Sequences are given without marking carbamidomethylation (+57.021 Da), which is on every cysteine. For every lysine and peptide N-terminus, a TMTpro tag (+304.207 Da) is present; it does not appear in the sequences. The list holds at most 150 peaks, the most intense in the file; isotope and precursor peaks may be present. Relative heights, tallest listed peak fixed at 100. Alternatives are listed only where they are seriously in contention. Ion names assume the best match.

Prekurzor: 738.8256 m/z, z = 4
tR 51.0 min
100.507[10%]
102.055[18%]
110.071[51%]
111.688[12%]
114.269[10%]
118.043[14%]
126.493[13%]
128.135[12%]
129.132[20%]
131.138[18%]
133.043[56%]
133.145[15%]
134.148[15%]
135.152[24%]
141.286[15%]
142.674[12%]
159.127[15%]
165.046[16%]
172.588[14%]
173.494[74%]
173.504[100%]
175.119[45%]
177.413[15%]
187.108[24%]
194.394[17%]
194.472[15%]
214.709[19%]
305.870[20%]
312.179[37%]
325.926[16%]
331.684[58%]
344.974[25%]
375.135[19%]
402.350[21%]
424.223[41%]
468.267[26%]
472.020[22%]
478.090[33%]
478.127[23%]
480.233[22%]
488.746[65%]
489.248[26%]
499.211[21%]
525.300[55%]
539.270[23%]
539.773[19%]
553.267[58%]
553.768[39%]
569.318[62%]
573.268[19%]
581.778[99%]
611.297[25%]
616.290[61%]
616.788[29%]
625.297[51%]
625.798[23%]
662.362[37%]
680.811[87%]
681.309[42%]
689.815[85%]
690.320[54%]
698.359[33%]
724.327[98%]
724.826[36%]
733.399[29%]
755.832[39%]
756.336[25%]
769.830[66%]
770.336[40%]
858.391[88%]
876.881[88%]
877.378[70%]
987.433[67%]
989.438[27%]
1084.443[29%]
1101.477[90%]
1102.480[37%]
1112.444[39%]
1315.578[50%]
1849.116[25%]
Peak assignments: imm. E (102.06); imm. H (110.07); reporter (128.14); reporter (129.13); reporter (131.14); imm. C(cam) (133.04); reporter (133.15); reporter (134.15); reporter (135.15); y1 (175.12); y2 (312.18); b3^2 (331.68); int. CVD (375.14); b5^2 (424.22); y4 (468.27); b6-17^2 (480.23); b6^2 (488.75); b6^2 M+1 (489.25); b2 (525.30); b7^2 (553.27); b7^2 M+1 (553.77); y5 (569.32); b8-17^2 (573.27); b8^2 (581.78); b9-18^2 (616.29); b9-18^2 M+1 (616.79); b9^2 (625.30); b9^2 M+1 (625.80); b3 (662.36); b10-18^2 (680.81); b10-18^2 M+1 (681.31); b10^2 (689.82); b10^2 M+1 (690.32); y6 (698.36); b4 (733.40); b11^2 (769.83); b11^2 M+1 (770.34); y7 (858.39); b13^2 (876.88); b13^2 M+1 (877.38); y8 (987.43); y9-17 (1084.44); y9 (1101.48); y9 M+1 (1102.48); y11 (1315.58)
Interpretation: GYHANEEGSECVDVNECETGVHR
Chance of being right: 0.99
Chemical formula: C113[13C]7H183N35[15N]2O46S2; Calculated mass: 2951.2735 Da; Precursor mass error: -0.1 ppm; Intensity explained: 69%; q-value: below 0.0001; Protein: Fibulin-2 (Fbln2, P37889); Taxon: Mus musculus; Observed mass: 2951.273 Da

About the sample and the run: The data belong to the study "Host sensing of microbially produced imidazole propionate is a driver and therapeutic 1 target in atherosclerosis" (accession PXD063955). The biological source of the sample is Mus musculus. Enzyme: trypsin. Acquired on Orbitrap Fusion with HCD.